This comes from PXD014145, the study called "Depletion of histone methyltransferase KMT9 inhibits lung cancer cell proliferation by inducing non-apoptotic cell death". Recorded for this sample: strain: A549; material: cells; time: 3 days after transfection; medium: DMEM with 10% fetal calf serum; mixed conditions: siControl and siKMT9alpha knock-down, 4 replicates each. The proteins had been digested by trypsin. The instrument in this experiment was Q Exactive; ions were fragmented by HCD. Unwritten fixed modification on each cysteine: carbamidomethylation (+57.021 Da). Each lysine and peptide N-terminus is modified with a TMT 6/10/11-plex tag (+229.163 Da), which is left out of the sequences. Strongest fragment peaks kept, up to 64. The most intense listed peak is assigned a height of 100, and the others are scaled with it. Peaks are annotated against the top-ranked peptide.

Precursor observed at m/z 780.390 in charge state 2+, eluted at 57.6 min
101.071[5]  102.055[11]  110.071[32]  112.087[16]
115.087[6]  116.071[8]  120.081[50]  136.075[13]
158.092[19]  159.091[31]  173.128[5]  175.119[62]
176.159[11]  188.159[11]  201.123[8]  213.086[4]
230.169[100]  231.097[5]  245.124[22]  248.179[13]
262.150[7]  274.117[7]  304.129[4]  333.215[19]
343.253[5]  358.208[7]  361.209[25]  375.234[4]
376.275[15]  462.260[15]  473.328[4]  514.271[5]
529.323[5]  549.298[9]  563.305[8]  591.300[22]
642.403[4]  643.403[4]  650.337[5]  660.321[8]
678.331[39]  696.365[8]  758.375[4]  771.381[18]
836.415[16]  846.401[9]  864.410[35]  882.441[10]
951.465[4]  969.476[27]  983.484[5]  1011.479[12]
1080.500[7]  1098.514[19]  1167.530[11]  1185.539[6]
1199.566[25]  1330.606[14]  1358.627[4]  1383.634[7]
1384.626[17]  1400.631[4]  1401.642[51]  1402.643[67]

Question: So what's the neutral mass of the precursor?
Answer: The neutral mass is 1558.765 Da, from (m/z − 1.00728) × 2.

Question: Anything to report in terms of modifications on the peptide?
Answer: Nope.

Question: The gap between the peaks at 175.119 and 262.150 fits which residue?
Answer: The distance between the peaks is 87.031, which fits the residue mass of serine (S), 87.032.

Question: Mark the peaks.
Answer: 102.055: E immonium, 112.087: R-NH3 immonium, 120.081: F immonium, 158.092: y1-NH3, 159.091: W immonium, 173.128: int. SL-CO, 175.119: y1, 201.123: int. SL, 213.086: int. TE-H2O, 230.169: whole tag, 231.097: int. TE, 245.124: y2-NH3, 262.150: y2, 274.117: int. SW, 333.215: a1, 358.208: y3-NH3, 361.209: b1, 375.234: y3, 462.260: b2, 549.298: y5, 563.305: a3, 591.300: b3, 650.337: a4, 660.321: b4-H2O, 678.331: b4, 696.365: y6, 771.381: parent-H2O^2, 836.415: a5, 846.401: b5-H2O, 864.410: b5, 882.441: y7, 951.465: y8-H2O, 969.476: y8, 983.484: a6, 1011.479: b6, 1080.500: b7-H2O, 1098.514: b7, 1167.530: b8-H2O, 1185.539: b8, 1199.566: y10

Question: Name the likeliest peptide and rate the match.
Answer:
#1 MTESWFSSLSR, near certain, 99%